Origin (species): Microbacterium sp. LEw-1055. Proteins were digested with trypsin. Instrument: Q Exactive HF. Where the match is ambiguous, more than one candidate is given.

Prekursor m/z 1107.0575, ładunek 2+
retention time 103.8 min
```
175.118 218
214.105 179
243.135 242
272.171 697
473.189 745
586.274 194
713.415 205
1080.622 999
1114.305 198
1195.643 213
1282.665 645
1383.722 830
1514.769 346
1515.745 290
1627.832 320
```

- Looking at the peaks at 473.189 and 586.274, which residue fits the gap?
  The spacing comes out at 113.085. That corresponds to leucine or isoleucine (L/I), residue mass 113.084.

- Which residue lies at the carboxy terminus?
  Residue: arginine (R).

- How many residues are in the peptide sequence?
  Residues: 21.

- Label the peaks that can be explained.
  175.118: y1, 272.171: y2, 1080.622: y11, 1195.643: y12, 1282.665: y13, 1383.722: y14, 1514.769: y15, 1627.832: y16, 243.135: b2, 473.189: b4, 586.274: b5

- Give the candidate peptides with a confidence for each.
  IEDDILMTSDGPVNLSAGIPR (confidence 0.99)